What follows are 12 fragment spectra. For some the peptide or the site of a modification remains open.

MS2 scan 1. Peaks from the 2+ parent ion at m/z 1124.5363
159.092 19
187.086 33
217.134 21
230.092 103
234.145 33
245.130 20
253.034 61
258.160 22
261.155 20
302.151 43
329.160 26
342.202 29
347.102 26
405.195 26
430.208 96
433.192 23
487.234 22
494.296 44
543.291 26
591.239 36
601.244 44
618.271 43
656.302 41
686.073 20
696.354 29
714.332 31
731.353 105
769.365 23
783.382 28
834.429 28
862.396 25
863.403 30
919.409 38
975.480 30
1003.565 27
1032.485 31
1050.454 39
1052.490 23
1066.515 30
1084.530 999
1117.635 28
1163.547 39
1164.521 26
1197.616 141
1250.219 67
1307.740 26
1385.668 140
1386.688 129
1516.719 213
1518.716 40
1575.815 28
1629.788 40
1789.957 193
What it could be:
1. MGPFGQIMGMIPGFSSDFLSK as its M+1 isotope: 99%
Calculated mass: 2246.0574 Da; Bonds covered: 11 of 20; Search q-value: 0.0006
Assigned peaks: 234.145 [y(2)], 494.296 [y(4)], 696.354 [y(6)], 783.382 [y(7)], 1084.530 [y(10)], 1197.616 [y(11)], 1385.668 [y(13)], 1516.719 [y(14)], 1629.788 [y(15)], 433.192 [b(4)], 618.271 [b(6)], 731.353 [b(7)], 862.396 [b(8)], 919.409 [b(9)], 1050.454 [b(10)], 1163.547 [b(11)], 1066.515 [y(10)-H2O], 601.244 [b(6)-NH3], 714.332 [b(7)-NH3], 405.195 [a(4)], 217.134 [internal PF-CO], 245.130 [internal PF], 302.151 [internal GPF], 430.208 [internal PFGQ], 543.291 [internal PFGQI], 591.239 [internal PGFSSD], 863.403 [b(8) isotope]

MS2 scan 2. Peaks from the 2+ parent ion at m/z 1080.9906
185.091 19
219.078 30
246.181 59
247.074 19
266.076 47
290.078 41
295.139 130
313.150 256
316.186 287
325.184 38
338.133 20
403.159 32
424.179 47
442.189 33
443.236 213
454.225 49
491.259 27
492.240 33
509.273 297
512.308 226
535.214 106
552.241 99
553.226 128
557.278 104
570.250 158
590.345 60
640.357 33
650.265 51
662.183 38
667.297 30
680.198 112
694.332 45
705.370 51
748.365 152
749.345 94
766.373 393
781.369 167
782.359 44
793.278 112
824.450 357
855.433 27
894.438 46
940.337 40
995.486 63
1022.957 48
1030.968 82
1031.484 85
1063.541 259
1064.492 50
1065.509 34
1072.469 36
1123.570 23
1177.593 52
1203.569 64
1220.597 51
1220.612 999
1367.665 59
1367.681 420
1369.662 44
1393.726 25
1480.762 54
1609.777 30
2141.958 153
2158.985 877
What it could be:
1. DMGSC(+57.02)EIFPQTISHNPNGR as its M+1 isotope: 90%
Calculated mass: 2158.9524 Da; Bonds covered: 13 of 18; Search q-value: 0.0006
Assigned peaks: 443.236 [y(4)], 557.278 [y(5)], 694.332 [y(6)], 781.369 [y(7)], 894.438 [y(8)], 995.486 [y(9)], 1123.570 [y(10)], 1220.612 [y(11)], 1367.681 [y(12)], 1480.762 [y(13)], 1609.777 [y(14)], 1022.957 [y(18)++], 247.074 [b(2)], 680.198 [b(6)], 793.278 [b(7)], 940.337 [b(8)], 1203.569 [y(11)-NH3], 662.183 [b(6)-H2O], 219.078 [a(2)]

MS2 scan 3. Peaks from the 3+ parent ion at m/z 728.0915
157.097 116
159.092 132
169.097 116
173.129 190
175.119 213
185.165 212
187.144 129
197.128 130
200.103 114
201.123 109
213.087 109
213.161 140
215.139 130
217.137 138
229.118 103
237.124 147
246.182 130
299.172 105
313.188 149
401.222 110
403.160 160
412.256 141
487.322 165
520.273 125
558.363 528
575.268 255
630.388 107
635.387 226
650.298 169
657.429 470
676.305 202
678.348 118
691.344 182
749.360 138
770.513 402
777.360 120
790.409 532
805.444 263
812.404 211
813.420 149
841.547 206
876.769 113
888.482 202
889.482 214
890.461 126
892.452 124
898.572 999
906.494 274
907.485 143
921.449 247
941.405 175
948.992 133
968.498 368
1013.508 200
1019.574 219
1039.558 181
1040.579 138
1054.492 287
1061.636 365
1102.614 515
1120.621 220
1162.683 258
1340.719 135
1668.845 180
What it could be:
1. KVSTELFTLTYGALVAQLVK as its M+1 isotope: 99%
Calculated mass: 2180.2457 Da; Bonds covered: 11 of 19; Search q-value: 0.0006
Assigned peaks: 246.182 [y(2)], 487.322 [y(4)], 558.363 [y(5)], 657.429 [y(6)], 770.513 [y(7)], 841.547 [y(8)], 898.572 [y(9)], 1061.636 [y(10)], 1162.683 [y(11)], 805.444 [b(7)], 906.494 [b(8)], 1019.574 [b(9)], 1120.621 [b(10)], 1340.719 [b(12)], 888.482 [b(8)-H2O], 1102.614 [b(10)-H2O], 185.165 [internal LV-CO], 187.144 [internal TL-CO], 197.128 [internal TL-H2O], 200.103 [internal AQ], 213.161 [internal LV], 215.139 [internal TL], 299.172 [internal VAQ], 313.188 [internal AQL], 412.256 [internal LVAQ], 889.482 [b(8)-H2O isotope]

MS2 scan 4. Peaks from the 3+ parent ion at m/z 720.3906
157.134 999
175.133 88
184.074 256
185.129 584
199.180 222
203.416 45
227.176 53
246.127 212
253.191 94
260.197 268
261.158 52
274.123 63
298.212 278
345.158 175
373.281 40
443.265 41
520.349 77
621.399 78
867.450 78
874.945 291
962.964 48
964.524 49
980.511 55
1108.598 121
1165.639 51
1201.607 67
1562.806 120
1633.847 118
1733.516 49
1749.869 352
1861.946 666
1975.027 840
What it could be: none found

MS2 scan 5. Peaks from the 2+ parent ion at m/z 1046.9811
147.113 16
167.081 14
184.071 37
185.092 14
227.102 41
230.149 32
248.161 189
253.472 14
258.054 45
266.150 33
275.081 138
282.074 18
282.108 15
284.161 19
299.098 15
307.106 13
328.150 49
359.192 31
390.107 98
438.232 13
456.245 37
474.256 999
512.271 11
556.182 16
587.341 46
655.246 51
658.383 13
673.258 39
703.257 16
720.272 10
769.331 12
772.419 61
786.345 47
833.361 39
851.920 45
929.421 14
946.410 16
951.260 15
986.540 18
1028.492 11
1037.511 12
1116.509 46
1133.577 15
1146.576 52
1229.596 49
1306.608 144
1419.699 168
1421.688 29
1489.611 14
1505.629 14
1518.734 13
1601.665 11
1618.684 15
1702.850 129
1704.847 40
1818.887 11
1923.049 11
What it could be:
1. NC(+57.02)DPSVLC(+57.02)C(+57.02)TLNAIPETK as its M+1 isotope: 99%
Calculated mass: 2090.9435 Da; Bonds covered: 12 of 17; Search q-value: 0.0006
Assigned peaks: 147.113 [y(1)], 248.161 [y(2)], 474.256 [y(4)], 587.341 [y(5)], 658.383 [y(6)], 772.419 [y(7)], 986.540 [y(9)], 1146.576 [y(10)], 1306.608 [y(11)], 1419.699 [y(12)], 1702.850 [y(15)], 851.920 [y(15)++], 275.081 [b(2)], 390.107 [b(3)], 673.258 [b(6)], 786.345 [b(7)], 1505.629 [b(13)], 1618.684 [b(14)], 230.149 [y(2)-H2O], 359.192 [y(3)-H2O], 456.245 [y(4)-H2O], 258.054 [b(2)-NH3], 556.182 [b(5)-H2O], 655.246 [b(6)-H2O], 769.331 [b(7)-NH3], 1601.665 [b(14)-NH3], 167.081 [internal PS-H2O], 185.092 [internal PS], 227.102 [internal PE], 266.150 [internal PSV-H2O], 284.161 [internal PSV], 328.150 [internal PET]

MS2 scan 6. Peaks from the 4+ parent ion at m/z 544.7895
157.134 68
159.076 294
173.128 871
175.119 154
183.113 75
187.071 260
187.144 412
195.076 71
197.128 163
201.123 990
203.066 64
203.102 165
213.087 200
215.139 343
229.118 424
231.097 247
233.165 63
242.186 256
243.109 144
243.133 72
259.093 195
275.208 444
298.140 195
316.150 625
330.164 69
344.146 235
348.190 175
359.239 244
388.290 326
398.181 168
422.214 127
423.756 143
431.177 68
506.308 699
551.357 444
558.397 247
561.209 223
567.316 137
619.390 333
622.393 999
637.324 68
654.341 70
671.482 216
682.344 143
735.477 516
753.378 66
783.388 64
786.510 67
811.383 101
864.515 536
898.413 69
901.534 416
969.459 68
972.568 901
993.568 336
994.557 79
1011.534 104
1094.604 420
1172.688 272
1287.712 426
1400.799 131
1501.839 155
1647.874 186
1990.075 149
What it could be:
1. NQC(+57.02)GTITLDSLADDLGILKK as its M+1 isotope: 99%
Calculated mass: 2174.1253 Da; Bonds covered: 13 of 19; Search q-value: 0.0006
Assigned peaks: 275.208 [y(2)], 388.290 [y(3)], 558.397 [y(5)], 671.482 [y(6)], 786.510 [y(7)], 901.534 [y(8)], 972.568 [y(9)], 1172.688 [y(11)], 1287.712 [y(12)], 1400.799 [y(13)], 1501.839 [y(14)], 243.109 [b(2)], 561.209 [b(5)], 298.140 [internal LDS-H2O], 316.150 [internal LDS], 330.164 [internal TLD], 344.146 [internal DDL]

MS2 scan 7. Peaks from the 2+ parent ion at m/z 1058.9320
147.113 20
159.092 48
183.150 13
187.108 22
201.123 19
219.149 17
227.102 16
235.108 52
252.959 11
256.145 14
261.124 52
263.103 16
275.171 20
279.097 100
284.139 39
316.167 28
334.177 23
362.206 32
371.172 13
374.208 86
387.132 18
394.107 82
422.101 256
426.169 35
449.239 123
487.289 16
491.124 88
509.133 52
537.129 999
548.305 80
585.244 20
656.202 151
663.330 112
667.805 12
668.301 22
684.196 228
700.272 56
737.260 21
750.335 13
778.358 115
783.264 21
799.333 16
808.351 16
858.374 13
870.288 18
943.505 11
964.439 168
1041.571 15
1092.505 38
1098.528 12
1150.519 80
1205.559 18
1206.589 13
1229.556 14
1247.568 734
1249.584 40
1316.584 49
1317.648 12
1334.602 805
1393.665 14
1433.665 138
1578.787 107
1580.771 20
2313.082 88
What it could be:
1. C(+39.99)DYDFVSPWWDDVSSGAK: 70%
Assigned peaks: 147.113 [y(1)], 275.171 [y(3)], 362.206 [y(4)], 449.239 [y(5)], 548.305 [y(6)], 663.330 [y(7)], 778.358 [y(8)], 964.439 [y(9)], 1150.519 [y(10)], 1247.568 [y(11)], 1334.602 [y(12)], 667.805 [y(12)++], 1433.665 [y(13)], 422.101 [b(3)], 537.129 [b(4)], 684.196 [b(5)], 783.264 [b(6)], 870.288 [b(7)], 201.123 [y(2)-NH3], 1229.556 [y(11)-H2O], 1316.584 [y(12)-H2O], 394.107 [a(3)], 509.133 [a(4)], 656.202 [a(5)], 187.108 [internal VS], 235.108 [internal DF-CO], 256.145 [internal PW-CO], 263.103 [internal DF], 279.097 [internal DY], 284.139 [internal PW], 316.167 [internal FVS-H2O], 334.177 [internal FVS], 371.172 [internal SPW], 426.169 [internal YDF], 585.244 [internal PWWD], 700.272 [internal PWWDD], 159.092 [Imm-W]

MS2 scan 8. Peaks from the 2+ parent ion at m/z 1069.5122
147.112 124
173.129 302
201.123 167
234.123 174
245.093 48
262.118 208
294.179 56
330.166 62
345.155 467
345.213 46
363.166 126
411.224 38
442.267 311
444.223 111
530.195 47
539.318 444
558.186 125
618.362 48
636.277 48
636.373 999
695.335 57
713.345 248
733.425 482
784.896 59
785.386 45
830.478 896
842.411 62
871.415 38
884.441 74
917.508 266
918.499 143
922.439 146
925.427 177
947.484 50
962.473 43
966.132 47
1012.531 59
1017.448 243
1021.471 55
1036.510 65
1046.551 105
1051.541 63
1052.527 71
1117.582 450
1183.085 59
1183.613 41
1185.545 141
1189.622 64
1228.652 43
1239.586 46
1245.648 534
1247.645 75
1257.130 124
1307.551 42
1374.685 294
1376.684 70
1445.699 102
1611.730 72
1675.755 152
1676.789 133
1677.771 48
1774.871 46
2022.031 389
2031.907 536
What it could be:
1. NFTVDDAEGAAESPPPPPPTK as its M+1 isotope: 99%
Calculated mass: 2136.0011 Da; Bonds covered: 14 of 20; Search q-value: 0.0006
Assigned peaks: 147.112 [y(1)], 345.213 [y(3)], 442.267 [y(4)], 539.318 [y(5)], 636.373 [y(6)], 733.425 [y(7)], 830.478 [y(8)], 917.508 [y(9)], 1046.551 [y(10)], 1117.582 [y(11)], 1245.648 [y(13)], 1374.685 [y(14)], 262.118 [b(2)], 363.166 [b(3)], 1307.551 [b(13)], 618.362 [y(6)-H2O], 245.093 [b(2)-NH3], 345.155 [b(3)-H2O], 444.223 [b(4)-H2O], 234.123 [a(2)], 173.129 [internal TV-CO], 201.123 [internal TV]

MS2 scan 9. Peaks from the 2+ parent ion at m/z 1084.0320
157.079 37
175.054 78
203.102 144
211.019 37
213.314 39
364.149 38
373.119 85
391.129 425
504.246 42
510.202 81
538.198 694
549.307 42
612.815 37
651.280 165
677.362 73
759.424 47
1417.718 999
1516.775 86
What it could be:
1. (+43.01)-MTDFLVPLC(+57.02)DAAIGAASLMK: 40%
Assigned peaks: 549.307 [y(5)], 677.362 [y(7)], 1417.718 [y(14)], 1516.775 [y(15)], 175.054 [b(1)], 391.129 [b(3)], 538.198 [b(4)], 651.280 [b(5)], 373.119 [b(3)-H2O], 510.202 [a(4)], 364.149 [internal TDF]

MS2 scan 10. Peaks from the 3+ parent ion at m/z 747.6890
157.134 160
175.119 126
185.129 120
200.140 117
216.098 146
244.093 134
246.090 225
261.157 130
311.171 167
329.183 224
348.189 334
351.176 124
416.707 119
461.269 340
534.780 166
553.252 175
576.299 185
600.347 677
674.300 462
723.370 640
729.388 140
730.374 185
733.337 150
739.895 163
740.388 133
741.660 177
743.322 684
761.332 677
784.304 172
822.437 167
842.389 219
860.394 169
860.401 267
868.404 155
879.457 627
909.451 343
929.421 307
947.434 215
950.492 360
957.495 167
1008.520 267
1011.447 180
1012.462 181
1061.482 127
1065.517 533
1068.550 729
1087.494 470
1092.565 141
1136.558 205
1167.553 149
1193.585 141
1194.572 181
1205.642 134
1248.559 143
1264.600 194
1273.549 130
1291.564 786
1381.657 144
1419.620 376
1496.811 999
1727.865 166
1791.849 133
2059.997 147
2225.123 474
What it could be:
1. (+43.01)-GIHGEHSVSTGADAGVFDISNK: 90%
Calculated mass: 2240.0458 Da; Precursor mass error: -0.3 ppm; Bonds covered: 16 of 21; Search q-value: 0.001
Assigned peaks: 261.157 [y(2)], 348.189 [y(3)], 461.269 [y(4)], 576.299 [y(5)], 723.370 [y(6)], 822.437 [y(7)], 879.457 [y(8)], 950.492 [y(9)], 1065.517 [y(10)], 1136.558 [y(11)], 1193.585 [y(12)], 1381.657 [y(14)], 351.176 [b(3)], 674.300 [b(6)], 761.332 [b(7)], 860.401 [b(8)], 947.434 [b(9)], 553.252 [b(11)++], 1291.564 [b(13)], 1419.620 [b(15)], 743.322 [b(7)-H2O], 842.389 [b(8)-H2O], 929.421 [b(9)-H2O], 1087.494 [b(11)-H2O], 1273.549 [b(13)-H2O], 733.337 [a(7)], 244.093 [internal GAD]

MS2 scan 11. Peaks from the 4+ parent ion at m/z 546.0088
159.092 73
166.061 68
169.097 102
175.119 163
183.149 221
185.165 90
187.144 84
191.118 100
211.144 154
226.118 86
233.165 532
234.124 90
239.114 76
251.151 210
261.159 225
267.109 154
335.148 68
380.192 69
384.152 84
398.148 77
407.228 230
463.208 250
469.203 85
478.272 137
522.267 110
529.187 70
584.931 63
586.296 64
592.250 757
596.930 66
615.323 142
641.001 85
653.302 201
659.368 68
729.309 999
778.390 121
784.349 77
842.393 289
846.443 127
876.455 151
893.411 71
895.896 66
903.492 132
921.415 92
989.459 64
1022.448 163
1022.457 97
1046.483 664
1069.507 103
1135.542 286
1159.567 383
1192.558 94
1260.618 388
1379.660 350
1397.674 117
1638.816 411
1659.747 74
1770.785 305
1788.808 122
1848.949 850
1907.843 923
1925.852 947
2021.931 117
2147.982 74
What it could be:
1. (+43.01)-VLHEMMHTLGFLHEQC(+57.02)R: 85%
Calculated mass: 2180.0078 Da; Precursor mass error: -0.8 ppm; Bonds covered: 15 of 16; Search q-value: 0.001
Assigned peaks: 175.119 [y(1)], 335.148 [y(2)], 463.208 [y(3)], 592.250 [y(4)], 729.309 [y(5)], 842.393 [y(6)], 989.459 [y(7)], 1046.483 [y(8)], 1159.567 [y(9)], 1260.618 [y(10)], 1397.674 [y(11)], 1659.747 [y(13)], 1788.808 [y(14)], 596.930 [y(14)+++], 1925.852 [y(15)], 522.267 [b(4)], 653.302 [b(5)], 784.349 [b(6)], 921.415 [b(7)], 1022.457 [b(8)], 1135.542 [b(9)], 1192.558 [b(10)], 1379.660 [y(11)-H2O], 1770.785 [y(14)-H2O], 1907.843 [y(15)-H2O], 2021.931 [y(16)-NH3], 893.411 [a(7)], 233.165 [internal FL-CO], 239.114 [internal HT], 251.151 [internal LH], 261.159 [internal FL], 267.109 [internal HE], 380.192 [internal LHE], 398.148 [internal HEM], 529.187 [internal HEMM]

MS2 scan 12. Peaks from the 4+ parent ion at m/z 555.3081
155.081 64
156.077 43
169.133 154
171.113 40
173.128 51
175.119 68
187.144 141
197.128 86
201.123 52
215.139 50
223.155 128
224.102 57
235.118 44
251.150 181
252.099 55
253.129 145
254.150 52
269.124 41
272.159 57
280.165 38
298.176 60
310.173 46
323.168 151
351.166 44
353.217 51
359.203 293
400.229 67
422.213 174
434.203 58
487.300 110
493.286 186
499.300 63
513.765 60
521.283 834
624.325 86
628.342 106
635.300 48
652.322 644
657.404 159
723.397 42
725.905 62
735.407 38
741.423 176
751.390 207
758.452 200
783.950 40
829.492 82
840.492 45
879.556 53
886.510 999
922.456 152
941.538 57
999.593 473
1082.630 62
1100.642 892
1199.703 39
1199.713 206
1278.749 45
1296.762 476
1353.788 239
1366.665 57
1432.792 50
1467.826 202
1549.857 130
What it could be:
1. HIGNVMVNGPVTLGATGLKPSR: 75%
Assigned peaks: 175.119 [y(1)], 359.203 [y(3)], 487.300 [y(4)], 657.404 [y(6)], 758.452 [y(7)], 829.492 [y(8)], 886.510 [y(9)], 999.593 [y(10)], 1100.642 [y(11)], 1199.713 [y(12)], 1296.762 [y(13)], 1353.788 [y(14)], 1467.826 [y(15)], 783.950 [y(16)++], 251.150 [b(2)], 422.213 [b(4)], 521.283 [b(5)], 652.322 [b(6)], 751.390 [b(7)], 922.456 [b(9)], 741.423 [y(7)-NH3], 1082.630 [y(11)-H2O], 1278.749 [y(13)-H2O], 725.905 [y(15)-NH3++], 1549.857 [y(16)-NH3], 635.300 [b(6)-NH3], 223.155 [a(2)], 493.286 [a(5)], 624.325 [a(6)], 723.397 [a(7)], 155.081 [internal GP], 169.133 [internal PV-CO], 171.113 [internal IG], 173.128 [internal VT-CO], 187.144 [internal TL-CO], 197.128 [internal PV], 201.123 [internal VT], 215.139 [internal TL], 254.150 [internal GPV], 269.124 [internal NGP], 272.159 [internal TLG], 280.165 [internal PVT-H2O], 298.176 [internal PVT]

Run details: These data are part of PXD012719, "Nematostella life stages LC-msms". This one is from Nematostella vectensis. Cleavage enzyme: trypsin. MS used: Q Exactive. Fragment m/z values are singly charged equivalents where a charge could be assigned, and as recorded otherwise.